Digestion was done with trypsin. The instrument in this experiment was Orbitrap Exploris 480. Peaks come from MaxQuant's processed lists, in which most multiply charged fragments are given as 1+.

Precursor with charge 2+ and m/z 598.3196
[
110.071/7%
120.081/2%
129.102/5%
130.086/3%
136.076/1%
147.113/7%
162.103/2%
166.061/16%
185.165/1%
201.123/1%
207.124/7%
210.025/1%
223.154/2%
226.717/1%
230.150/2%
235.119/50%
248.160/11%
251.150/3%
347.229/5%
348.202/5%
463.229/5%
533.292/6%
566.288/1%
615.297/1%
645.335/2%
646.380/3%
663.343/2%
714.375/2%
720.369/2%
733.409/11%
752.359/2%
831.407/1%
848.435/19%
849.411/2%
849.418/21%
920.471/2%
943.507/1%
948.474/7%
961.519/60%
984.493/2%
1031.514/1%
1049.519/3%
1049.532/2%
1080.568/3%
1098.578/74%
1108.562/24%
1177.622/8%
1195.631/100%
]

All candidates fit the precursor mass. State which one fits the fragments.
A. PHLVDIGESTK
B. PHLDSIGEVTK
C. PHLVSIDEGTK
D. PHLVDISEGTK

B = PHLDSIGEVTK.

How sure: 99%
Annotation: [(1195.631, "parent"), (1098.578, "y10"), (961.519, "y9"), (235.119, "b2"), (848.435, "y8"), (248.160, "y2"), (733.409, "y7"), (207.124, "a2"), (110.071, "imm H"), (948.474, "b9"), (147.113, "y1"), (533.292, "y5"), (129.102, "y1-H2O"), (463.229, "b4"), (347.229, "y3"), (348.202, "b3"), (251.150, "internal HL"), (130.086, "y1-NH3"), (646.380, "y6"), (1080.568, "y10-H2O"), (663.343, "b6"), (230.150, "y2-H2O"), (645.335, "b6-H2O"), (849.411, "b8"), (223.154, "internal HL-CO"), (1049.532, "b10"), (720.369, "b7"), (943.507, "y9-H2O"), (1031.514, "b10-H2O"), (201.123, "internal SI")]